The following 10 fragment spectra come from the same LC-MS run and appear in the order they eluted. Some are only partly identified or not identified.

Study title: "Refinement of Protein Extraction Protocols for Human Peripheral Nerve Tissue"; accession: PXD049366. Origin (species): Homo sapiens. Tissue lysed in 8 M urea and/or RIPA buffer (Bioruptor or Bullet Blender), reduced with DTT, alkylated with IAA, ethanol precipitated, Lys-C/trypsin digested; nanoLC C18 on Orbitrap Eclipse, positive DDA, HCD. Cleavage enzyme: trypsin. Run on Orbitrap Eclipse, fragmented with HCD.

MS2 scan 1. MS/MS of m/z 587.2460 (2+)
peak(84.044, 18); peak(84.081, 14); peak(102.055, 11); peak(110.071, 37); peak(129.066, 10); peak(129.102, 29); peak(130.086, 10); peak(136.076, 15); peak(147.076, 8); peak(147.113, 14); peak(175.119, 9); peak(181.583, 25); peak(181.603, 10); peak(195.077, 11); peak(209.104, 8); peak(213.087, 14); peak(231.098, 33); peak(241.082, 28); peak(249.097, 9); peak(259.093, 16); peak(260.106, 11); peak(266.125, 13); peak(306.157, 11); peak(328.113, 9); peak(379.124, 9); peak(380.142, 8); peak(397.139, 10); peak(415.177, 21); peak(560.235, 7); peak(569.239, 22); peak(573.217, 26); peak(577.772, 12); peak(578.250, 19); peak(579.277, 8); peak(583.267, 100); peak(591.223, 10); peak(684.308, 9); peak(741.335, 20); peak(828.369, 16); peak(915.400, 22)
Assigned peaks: 415.177 -> y3 +HQM; 583.267 -> y5 +PA; 684.308 -> y6 +T; 741.335 -> y7 +G; 828.369 -> y8 +S; 915.400 -> y9 +S; 259.093 -> b2 +EE; 591.223 -> b6; 260.106 -> y2-H2O; 241.082 -> b2-H2O; 328.113 -> b3-H2O; 573.217 -> b6-H2O; 102.055 -> a1; 231.098 -> a2; 209.104 -> AH internal; 266.125 -> HQ internal; 306.157 -> PAH internal; 84.044 -> imm E-H2O; 110.071 -> imm H
Interpretation: EESSGTPAHQM (prob. 99%)
Error: +0.5 ppm; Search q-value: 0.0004; From protein: Fermitin family homolog 2 (FERMT2, Q96AC1); Residues: 411-421

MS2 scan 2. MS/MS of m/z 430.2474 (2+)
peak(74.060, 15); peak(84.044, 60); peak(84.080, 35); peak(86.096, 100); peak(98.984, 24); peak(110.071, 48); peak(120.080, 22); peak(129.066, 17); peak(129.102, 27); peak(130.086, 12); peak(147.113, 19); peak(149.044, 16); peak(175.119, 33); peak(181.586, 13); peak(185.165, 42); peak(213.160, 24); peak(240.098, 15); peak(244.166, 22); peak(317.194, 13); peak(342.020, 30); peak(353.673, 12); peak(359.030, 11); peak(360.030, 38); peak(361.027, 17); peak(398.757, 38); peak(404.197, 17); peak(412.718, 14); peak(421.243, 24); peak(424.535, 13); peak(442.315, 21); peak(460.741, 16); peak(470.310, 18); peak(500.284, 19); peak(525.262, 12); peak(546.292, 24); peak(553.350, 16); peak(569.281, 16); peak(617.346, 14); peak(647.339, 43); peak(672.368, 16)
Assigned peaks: 147.113 -> y1 +K; 546.292 -> y6; 647.339 -> y7 +T; 213.160 -> b2 +LV; 129.102 -> y1-H2O; 130.086 -> y1-NH3; 185.165 -> a2; 421.243 -> precursor-H2O 2+; 74.060 -> imm T; 84.080 -> imm K-NH3; 86.096 -> imm L/I
Interpretation: LVTPTSGGK (prob. 60%); or something unlisted (prob. 40%)

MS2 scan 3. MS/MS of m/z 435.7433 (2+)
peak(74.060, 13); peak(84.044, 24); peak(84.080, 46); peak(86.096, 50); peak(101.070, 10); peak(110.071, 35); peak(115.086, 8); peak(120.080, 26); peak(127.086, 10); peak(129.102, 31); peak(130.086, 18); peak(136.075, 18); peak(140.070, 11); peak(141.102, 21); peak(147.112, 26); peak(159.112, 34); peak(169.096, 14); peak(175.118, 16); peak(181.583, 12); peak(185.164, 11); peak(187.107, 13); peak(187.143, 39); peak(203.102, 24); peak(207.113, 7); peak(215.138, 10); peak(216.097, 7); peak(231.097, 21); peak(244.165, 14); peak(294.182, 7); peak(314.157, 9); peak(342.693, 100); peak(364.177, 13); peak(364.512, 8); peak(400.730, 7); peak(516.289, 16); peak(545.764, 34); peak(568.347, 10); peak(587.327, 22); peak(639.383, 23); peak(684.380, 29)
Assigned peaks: 175.118 -> y1 +R; 516.289 -> y4 +INN; 587.327 -> y5 +A; 684.380 -> y6 +P; 342.693 -> y6 2+; 187.107 -> b2 +SV; 169.096 -> b2-H2O; 159.112 -> a2; 86.096 -> imm L/I
Interpretation: SVPAINNR (prob. 95%)
Error: +0.2 ppm; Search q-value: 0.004; From protein: Prolargin (PRELP, P51888); Residues: 305-312

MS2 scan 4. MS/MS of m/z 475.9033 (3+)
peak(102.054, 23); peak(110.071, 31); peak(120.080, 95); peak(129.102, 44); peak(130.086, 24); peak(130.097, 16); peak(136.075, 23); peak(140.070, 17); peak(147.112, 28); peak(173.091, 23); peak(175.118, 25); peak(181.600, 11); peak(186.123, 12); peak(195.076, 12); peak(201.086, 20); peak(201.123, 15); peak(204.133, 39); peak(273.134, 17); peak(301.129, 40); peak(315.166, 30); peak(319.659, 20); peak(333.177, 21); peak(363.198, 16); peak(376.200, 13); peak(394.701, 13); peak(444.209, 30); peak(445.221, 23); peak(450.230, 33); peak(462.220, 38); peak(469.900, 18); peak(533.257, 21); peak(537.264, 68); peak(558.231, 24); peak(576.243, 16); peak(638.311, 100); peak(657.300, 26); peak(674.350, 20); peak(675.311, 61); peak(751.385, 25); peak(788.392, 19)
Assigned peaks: 175.118 -> y1 +R; 363.198 -> y3 +ST; 450.230 -> y4 +S; 537.264 -> y5 +S; 638.311 -> y6 +T; 319.659 -> y6 2+; 751.385 -> y7 +I; 376.200 -> y7 2+; 301.129 -> b2 +HY; 576.243 -> b5 +STS; 675.311 -> b6 +V; 788.392 -> b7 +I; 394.701 -> b7 2+; 445.221 -> b8 2+ +T; 558.231 -> b5-H2O; 657.300 -> b6-H2O; 273.134 -> a2; 469.900 -> precursor-H2O 3+; 110.071 -> imm H; 136.075 -> imm Y
Interpretation: HYSTSVITSSSTR (prob. 99%)
Error: -1.1 ppm; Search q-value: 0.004; From protein: Nidogen-1 (NID1, P14543); Residues: 575-587

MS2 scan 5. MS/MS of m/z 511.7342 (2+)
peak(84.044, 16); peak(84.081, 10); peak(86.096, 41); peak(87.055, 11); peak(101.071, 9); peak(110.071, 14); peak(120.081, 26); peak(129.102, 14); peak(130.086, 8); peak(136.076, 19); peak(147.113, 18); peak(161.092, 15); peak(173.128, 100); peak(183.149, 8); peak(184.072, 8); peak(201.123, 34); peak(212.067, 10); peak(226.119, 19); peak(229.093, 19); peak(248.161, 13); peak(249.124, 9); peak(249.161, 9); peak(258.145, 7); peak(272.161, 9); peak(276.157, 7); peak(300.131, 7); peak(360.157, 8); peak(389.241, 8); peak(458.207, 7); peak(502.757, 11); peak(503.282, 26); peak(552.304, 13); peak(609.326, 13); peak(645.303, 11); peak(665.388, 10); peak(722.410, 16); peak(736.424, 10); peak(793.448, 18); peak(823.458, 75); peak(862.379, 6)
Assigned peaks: 161.092 -> y2 +AA; 645.303 -> y6; 862.379 -> b7; 360.157 -> b3-H2O; 249.124 -> a2; 84.044 -> imm E-H2O; 101.071 -> imm Q; 120.081 -> imm F
Interpretation: EFTPQMQAA (prob. 40%); or something unlisted (prob. 60%)

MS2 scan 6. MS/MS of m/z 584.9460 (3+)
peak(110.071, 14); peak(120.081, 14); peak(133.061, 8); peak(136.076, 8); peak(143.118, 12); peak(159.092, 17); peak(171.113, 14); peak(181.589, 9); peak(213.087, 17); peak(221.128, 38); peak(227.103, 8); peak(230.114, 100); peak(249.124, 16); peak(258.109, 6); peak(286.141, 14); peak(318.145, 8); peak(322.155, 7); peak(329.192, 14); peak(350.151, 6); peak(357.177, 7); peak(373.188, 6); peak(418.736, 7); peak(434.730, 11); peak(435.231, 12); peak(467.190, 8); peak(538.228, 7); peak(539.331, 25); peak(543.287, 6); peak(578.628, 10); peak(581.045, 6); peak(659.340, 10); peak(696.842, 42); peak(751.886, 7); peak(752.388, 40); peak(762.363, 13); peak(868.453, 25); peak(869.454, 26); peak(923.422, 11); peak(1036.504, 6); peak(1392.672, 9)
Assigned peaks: 133.061 -> y1 +N; 230.114 -> y2 +P; 171.113 -> b2 +VA; 286.141 -> b3 +D; 357.177 -> b4 +A; 1392.672 -> b14; 696.842 -> b14 2+; 762.363 -> b15 2+ +M; 213.087 -> y2-NH3; 143.118 -> a2; 258.109 -> ADA internal; 467.190 -> HVDD internal; 110.071 -> imm H
Interpretation: VADALTNAVAHVDDMPN (prob. 90%)
Error: +0.8 ppm; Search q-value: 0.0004; From protein: Hemoglobin subunit alpha (HBA1, P69905); Residues: 63-79

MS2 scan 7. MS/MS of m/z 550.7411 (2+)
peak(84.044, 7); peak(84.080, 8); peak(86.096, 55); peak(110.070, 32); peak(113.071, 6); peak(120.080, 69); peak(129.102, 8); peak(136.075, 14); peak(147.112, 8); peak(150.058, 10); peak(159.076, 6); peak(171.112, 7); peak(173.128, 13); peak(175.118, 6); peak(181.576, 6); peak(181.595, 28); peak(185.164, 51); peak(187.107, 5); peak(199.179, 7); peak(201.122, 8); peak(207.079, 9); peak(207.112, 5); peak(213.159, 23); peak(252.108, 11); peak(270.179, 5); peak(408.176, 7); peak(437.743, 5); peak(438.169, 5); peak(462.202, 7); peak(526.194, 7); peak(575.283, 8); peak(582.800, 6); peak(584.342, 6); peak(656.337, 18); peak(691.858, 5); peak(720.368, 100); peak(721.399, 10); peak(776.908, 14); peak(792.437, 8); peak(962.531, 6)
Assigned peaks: 150.058 -> y1 +M; 207.079 -> y2 +G; 526.194 -> y5 +GN(+0.98)F; 462.202 -> b4; 575.283 -> b5 +L; 84.044 -> imm Q-NH3; 86.096 -> imm L/I; 120.080 -> imm F
Interpretation: M(+15.99)SVQLGN(+0.98)FGM (prob. 50%); or something unlisted (prob. 50%)

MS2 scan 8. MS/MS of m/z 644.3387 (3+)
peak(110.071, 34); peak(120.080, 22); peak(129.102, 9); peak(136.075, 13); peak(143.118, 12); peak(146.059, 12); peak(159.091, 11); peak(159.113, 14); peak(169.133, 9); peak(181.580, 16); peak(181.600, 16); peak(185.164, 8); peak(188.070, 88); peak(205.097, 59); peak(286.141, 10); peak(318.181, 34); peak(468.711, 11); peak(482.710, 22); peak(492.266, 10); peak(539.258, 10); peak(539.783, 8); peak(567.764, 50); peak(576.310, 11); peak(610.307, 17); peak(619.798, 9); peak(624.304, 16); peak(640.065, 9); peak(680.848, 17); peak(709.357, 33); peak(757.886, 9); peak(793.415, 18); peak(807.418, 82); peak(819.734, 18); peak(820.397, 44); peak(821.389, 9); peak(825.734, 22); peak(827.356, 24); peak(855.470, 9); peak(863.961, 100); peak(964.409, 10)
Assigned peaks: 205.097 -> y1 +W; 318.181 -> y2 +I; 827.356 -> b7; 964.409 -> b8 +H; 482.710 -> b8 2+; 539.258 -> b9 2+ +L; 567.764 -> b10 2+ +G; 624.304 -> b11 2+ +I; 680.848 -> b12 2+ +L; 709.357 -> b13 2+ +G; 757.886 -> b14 2+ +P; 807.418 -> b15 2+ +V; 863.961 -> b16 2+ +I; 110.071 -> imm H; 159.091 -> imm W
Interpretation: ERGPEEEHLGILGPVIW (prob. 99%)
Error: -0.3 ppm; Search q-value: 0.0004; From protein: Ceruloplasmin (CP, P00450); Residues: 438-454

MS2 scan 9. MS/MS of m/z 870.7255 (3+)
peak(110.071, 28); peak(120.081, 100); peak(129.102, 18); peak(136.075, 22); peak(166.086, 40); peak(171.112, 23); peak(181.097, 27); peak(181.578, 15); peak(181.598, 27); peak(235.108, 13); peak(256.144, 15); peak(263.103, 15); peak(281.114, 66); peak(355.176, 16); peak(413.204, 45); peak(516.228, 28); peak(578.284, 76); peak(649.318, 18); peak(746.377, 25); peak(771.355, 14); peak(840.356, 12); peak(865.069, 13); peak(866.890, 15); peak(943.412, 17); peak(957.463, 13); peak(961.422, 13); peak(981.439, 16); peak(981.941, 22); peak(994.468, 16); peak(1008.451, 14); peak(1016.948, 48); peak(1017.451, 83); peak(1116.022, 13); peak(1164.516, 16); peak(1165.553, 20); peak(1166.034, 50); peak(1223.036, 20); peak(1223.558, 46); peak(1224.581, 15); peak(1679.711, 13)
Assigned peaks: 166.086 -> y1 +F; 281.114 -> y2 +D; 578.284 -> y5 +PTV; 649.318 -> y6 +A; 516.228 -> b4; 961.422 -> b9; 981.439 -> b17 2+; 1016.948 -> b18 2+ +A; 1165.553 -> b21 2+ +PTV; 1223.036 -> b22 2+ +D; 263.103 -> y2-H2O; 943.412 -> b9-H2O; 1008.451 -> b18-NH3 2+; 355.176 -> PWA internal; 413.204 -> PTVD internal; 120.081 -> imm F; 981.941 -> b17 2+ isotope; 1017.451 -> b18 2+ isotope
Interpretation: KEEEPSSSSVFNQNDPWAPTVDF (prob. 90%)
Error: -0.4 ppm; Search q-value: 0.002; From protein: Amine oxidase [copper-containing] 3 (AOC3, Q16853); Residues: 638-660

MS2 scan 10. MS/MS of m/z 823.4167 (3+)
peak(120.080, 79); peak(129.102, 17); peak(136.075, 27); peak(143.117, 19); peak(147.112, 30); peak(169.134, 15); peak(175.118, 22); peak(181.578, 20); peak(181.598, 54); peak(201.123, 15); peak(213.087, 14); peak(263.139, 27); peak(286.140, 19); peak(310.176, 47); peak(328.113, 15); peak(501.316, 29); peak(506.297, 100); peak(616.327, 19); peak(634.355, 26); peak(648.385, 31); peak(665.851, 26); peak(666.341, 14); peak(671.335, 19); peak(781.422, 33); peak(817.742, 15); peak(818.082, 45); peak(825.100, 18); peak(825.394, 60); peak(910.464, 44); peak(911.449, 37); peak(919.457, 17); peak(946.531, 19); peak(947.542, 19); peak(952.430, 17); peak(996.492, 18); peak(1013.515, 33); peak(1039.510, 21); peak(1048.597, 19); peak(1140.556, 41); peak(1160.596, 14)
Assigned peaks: 175.118 -> y1 +R; 501.316 -> y5; 648.385 -> y6 +F; 947.542 -> y9 +GQ(+0.98)L; 1048.597 -> y10 +T; 286.140 -> b3 +GLD; 1140.556 -> y22-H2O 2+; 143.117 -> a2; 817.742 -> precursor-NH3 3+; 328.113 -> PDD internal; 120.080 -> imm F
Interpretation: GLDLNGGPDDPLQQTGQ(+0.98)LFGGLVR (prob. 65%); or something unlisted (prob. 35%)